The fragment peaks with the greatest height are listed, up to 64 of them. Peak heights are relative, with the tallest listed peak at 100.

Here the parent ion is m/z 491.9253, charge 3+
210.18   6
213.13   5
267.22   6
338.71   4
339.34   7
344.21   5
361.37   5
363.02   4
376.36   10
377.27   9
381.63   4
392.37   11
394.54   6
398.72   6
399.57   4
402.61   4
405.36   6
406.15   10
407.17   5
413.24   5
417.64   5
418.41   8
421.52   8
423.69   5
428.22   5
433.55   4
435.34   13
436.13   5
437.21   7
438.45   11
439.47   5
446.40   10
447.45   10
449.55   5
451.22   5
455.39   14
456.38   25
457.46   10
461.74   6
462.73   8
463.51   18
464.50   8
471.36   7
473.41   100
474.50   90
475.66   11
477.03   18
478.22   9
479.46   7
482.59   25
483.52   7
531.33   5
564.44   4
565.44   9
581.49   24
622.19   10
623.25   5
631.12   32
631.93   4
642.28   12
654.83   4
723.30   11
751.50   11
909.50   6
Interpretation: FFVDLTGEFGLTK [95%]
Formula: C71H104N14O20; Monoisotopic mass: 1472.7551 Da; Mass error: -0.7 ppm; Intensity explained: 18%; Bonds covered: 5 of 12; Measured neutral mass: 1472.754 Da; Stretches of unproven order: F1-L5, G7-E8, L11-K13
Fragment annotation: 267.22 (a2); 344.21 (y3-NH3); 361.37 (y3); 376.36 (y7^2 or b3-H2O); 418.41 (y4); 446.40 (b8-H2O^2); 455.39 (b8^2); 565.44 (y5); 581.49 (y11-H2O^2); 622.19 (b5); 623.25 (b5+i); 723.30 (b6); 751.50 (y7); 909.50 (b8)

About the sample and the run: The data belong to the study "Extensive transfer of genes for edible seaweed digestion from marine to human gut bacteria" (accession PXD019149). Source species: Bacteroides thetaiotaomicron. Digestion: trypsin. Fragmentation: CID; instrument: LTQ Orbitrap Classic. MS2 resolution: low (0.5 m/z tolerance).